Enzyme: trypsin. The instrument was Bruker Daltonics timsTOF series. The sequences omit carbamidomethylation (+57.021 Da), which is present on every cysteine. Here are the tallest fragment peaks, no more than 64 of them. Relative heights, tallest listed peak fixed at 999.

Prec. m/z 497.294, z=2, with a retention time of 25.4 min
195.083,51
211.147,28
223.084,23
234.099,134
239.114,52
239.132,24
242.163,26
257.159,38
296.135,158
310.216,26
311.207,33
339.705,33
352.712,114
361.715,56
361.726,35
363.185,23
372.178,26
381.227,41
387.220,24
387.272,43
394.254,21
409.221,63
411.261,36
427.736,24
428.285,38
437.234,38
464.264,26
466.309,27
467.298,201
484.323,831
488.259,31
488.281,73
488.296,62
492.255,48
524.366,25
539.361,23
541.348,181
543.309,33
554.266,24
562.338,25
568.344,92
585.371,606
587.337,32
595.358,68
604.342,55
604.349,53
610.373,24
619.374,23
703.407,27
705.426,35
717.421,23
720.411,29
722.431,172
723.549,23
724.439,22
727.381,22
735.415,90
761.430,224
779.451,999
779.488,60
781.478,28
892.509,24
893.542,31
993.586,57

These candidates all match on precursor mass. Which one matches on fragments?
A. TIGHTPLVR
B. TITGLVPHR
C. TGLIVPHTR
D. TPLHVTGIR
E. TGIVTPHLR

Pick A, TIGHTPLVR. b and y ions that find a matching peak: 8 for A, 3 for B, 2 for C, 0 for D and 2 for E.

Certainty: firm
Matched peaks:
HT internal	239.114
y2-NH3	257.159
GHT internal	296.135
y6-H2O++	352.712
y6++	361.715
y7-H2O++	381.227
y3	387.272
b4	409.221
TPLV internal	411.261
y4-NH3	467.298
y4	484.323
p-H2O++	488.296
b5-H2O	492.255
y5-NH3	568.344
y5	585.371
b7	720.411
y6	722.431
y7	779.451
p	993.586